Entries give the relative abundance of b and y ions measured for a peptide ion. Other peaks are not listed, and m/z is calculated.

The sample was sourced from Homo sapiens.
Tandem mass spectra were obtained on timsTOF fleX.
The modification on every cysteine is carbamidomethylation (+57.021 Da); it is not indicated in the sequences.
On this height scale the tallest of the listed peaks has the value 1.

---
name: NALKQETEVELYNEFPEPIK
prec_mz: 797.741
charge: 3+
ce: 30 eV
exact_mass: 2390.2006
mz_array: [299.171, 357.250, 393.211, 457.733, 486.292, 487.253, 507.267, 555.325, 568.785, 571.788, 583.345, 625.327, 628.330, 684.367, 689.848, 709.862, 730.413, 739.382, 766.883, 785.415, 803.904, 831.404, 854.427, 859.456, 904.939, 914.458, 953.465, 973.499, 1013.526, 1017.986, 1047.026, 1066.513, 1103.568, 1123.055, 1136.562, 1142.569, 1249.646, 1255.653, 1378.689, 1418.716]
intensity_array: [0.15, 0.69, 0.54, 1.00, 0.19, 0.22, 0.31, 0.21, 0.36, 0.96, 0.50, 0.27, 0.72, 0.14, 0.28, 0.26, 0.98, 0.26, 0.42, 0.18, 0.22, 0.40, 0.31, 0.15, 0.49, 0.50, 0.14, 0.56, 0.14, 0.25, 0.17, 0.08, 0.16, 0.33, 0.48, 0.44, 0.19, 0.18, 0.12, 0.18]
annotation: ["b3", "y3", "b7 2+", "b8 2+", "y4", "y8 2+", "b9 2+", "b5", "y9 2+", "b10 2+", "y5", "y10 2+", "b11 2+", "b6", "y11 2+", "b12 2+", "y6", "y12 2+", "b13 2+", "b7", "y13 2+", "b14 2+", "y14 2+", "y7", "b15 2+", "b8", "b16 2+", "y8", "b9", "b17 2+", "y17 2+", "b18 2+", "y18 2+", "b19 2+", "y9", "b10", "y10", "b11", "y11", "b12"]

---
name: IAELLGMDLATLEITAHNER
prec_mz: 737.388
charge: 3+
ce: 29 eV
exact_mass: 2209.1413
mz_array: [314.171, 427.255, 540.339, 555.263, 626.300, 727.348, 741.881, 835.912, 892.454, 948.996, 969.475, 1013.517]
intensity_array: [0.12, 0.35, 0.73, 0.88, 0.37, 0.82, 0.44, 1.00, 0.80, 0.90, 0.25, 0.86]
annotation: ["b3", "b4", "b5", "y4", "y5", "y6", "y13 2+", "y15 2+", "y16 2+", "y17 2+", "y8", "y18 2+"]

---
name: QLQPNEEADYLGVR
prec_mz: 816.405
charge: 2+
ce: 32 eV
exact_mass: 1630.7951
mz_array: [331.209, 370.208, 581.304, 607.356, 710.347, 722.383, 793.420, 922.463, 1262.601, 1457.691]
intensity_array: [0.58, 0.97, 0.95, 0.43, 0.85, 1.00, 0.58, 0.12, 0.82, 0.42]
annotation: ["y3", "b3", "b5", "y5", "b6", "y6", "y7", "y8", "y11", "b13"]

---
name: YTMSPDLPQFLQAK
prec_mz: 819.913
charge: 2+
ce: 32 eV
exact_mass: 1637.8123
mz_array: [218.150, 265.118, 346.208, 459.293, 483.191, 606.361, 695.271, 734.420, 808.355, 831.472, 944.556, 1059.583, 1156.636, 1243.668, 1293.618, 1374.709, 1421.677]
intensity_array: [0.72, 0.49, 0.99, 0.43, 1.00, 0.46, 0.48, 0.34, 0.83, 0.46, 0.41, 0.40, 0.64, 0.41, 0.07, 0.26, 0.38]
annotation: ["y2", "b2", "y3", "y4", "b4", "y5", "b6", "y6", "b7", "y7", "y8", "y9", "y10", "y11", "b11", "y12", "b12"]

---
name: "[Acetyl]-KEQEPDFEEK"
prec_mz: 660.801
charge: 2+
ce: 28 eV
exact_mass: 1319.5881
mz_array: [557.257, 764.346, 893.389, 1045.447, 1174.490]
intensity_array: [0.70, 1.00, 0.56, 0.09, 0.32]
annotation: ["b4", "y6", "y7", "b8", "b9"]

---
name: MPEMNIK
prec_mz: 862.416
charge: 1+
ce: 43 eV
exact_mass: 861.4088
mz_array: [358.143, 374.240, 489.184, 505.280, 603.227, 634.323, 716.311, 731.376]
intensity_array: [0.54, 0.74, 0.10, 0.93, 0.30, 0.95, 0.71, 1.00]
annotation: ["b3", "y3", "b4", "y4", "b5", "y5", "b6", "y6"]

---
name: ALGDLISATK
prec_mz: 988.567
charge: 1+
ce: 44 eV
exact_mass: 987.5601
mz_array: [319.198, 406.230, 470.261, 519.314, 583.345, 632.398, 670.377, 741.414, 804.446, 842.462, 917.530]
intensity_array: [0.44, 0.21, 0.86, 0.58, 0.75, 0.76, 0.74, 1.00, 0.61, 0.38, 0.34]
annotation: ["y3", "y4", "b5", "y5", "b6", "y6", "b7", "b8", "y8", "b9", "y9"]

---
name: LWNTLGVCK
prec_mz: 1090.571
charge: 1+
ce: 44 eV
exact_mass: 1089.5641
mz_array: [463.233, 576.317, 677.365, 784.435, 791.408, 944.466]
intensity_array: [1.00, 0.75, 0.99, 0.45, 0.51, 0.25]
annotation: ["y4", "y5", "y6", "b7", "y7", "b8"]

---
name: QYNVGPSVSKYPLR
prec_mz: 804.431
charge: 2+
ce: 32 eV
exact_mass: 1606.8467
mz_array: [505.241, 562.262, 949.547, 1103.621, 1316.732]
intensity_array: [0.91, 1.00, 0.92, 0.14, 0.59]
annotation: ["b4", "b5", "y8", "y10", "y12"]

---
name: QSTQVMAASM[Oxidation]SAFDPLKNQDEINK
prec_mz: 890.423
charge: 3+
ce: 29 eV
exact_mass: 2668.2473
mz_array: [445.204, 544.273, 675.313, 730.873, 746.350, 962.459, 1083.993, 1209.524]
intensity_array: [0.88, 0.30, 0.49, 1.00, 0.38, 0.91, 0.91, 0.85]
annotation: ["b4", "b5", "b6", "y12 2+", "b7", "y17 2+", "b20 2+", "b12"]

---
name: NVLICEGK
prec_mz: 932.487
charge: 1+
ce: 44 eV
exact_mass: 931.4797
mz_array: [327.203, 333.177, 440.287, 493.208, 606.292, 719.376, 729.360]
intensity_array: [0.15, 0.47, 0.30, 1.00, 0.49, 0.43, 0.39]
annotation: ["b3", "y3", "b4", "y4", "y5", "y6", "b6"]

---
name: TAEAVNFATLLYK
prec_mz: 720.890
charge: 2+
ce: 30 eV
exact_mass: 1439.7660
mz_array: [302.135, 310.176, 373.172, 472.240, 586.283, 708.429, 733.352, 804.389, 855.497, 969.540, 1068.609, 1131.604, 1139.646, 1268.688]
intensity_array: [1.00, 0.42, 0.57, 0.61, 0.21, 0.23, 0.31, 0.27, 0.40, 0.48, 0.24, 0.30, 0.25, 0.13]
annotation: ["b3", "y2", "b4", "b5", "b6", "y6", "b7", "b8", "y7", "y8", "y9", "b11", "y10", "y11"]

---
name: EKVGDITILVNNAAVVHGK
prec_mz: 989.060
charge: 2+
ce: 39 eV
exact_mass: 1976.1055
mz_array: [440.262, 642.346, 909.490, 969.562, 1008.559, 1121.643]
intensity_array: [1.00, 0.52, 0.17, 0.35, 0.29, 0.51]
annotation: ["y4", "b6", "y9", "b9", "y10", "y11"]